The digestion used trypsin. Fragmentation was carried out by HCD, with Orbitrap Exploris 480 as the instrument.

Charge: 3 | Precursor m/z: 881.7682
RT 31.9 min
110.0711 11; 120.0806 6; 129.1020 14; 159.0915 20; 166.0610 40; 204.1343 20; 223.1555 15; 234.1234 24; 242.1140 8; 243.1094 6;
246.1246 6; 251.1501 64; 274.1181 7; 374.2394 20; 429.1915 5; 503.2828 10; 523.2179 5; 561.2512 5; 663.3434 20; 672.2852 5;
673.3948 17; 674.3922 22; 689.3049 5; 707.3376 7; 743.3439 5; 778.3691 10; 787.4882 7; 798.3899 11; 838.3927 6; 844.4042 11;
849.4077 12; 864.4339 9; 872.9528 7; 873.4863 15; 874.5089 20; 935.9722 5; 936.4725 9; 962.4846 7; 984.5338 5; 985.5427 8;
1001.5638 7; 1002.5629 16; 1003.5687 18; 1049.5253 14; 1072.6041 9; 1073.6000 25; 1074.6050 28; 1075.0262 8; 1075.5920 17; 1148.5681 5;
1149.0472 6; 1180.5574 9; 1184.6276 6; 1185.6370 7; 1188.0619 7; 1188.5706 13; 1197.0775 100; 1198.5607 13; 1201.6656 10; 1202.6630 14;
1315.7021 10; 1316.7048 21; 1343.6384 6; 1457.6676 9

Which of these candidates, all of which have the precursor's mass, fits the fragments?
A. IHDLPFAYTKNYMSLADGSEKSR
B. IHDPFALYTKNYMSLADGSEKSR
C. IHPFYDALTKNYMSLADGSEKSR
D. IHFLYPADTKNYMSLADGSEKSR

The answer is C.

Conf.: confident
Ion assignments: y_21++ at 1197.0775, b_2 at 251.1501, y_6 at 663.3434, a_2 at 223.1555, y_10 at 1049.5253, y_21-NH3++ at 1188.5706, y_8 at 849.4077, H immonium at 110.0711, b_7 at 844.4042, y_21+++ at 798.3899, y_7 at 778.3691, y_17++ iso1 at 936.4725, y_13 at 1457.6676, y_11 at 1180.5574, y_19++ at 1075.0262, y_9 at 962.4846, y_21-H2O++ at 1188.0619, int. PFYDAL at 707.3376, F immonium at 120.0806, y_12 at 1343.6384, int. PFYD at 523.2179, y_20++ at 1148.5681, y_17++ at 935.9722
Probably co-isolated: ATSWNQAQSLGLEGLGK (2+), giving y_2 at 204.1343, y_4 at 374.2394, y_5 at 503.2828, y_10 at 1001.5638, y_11 at 1072.6041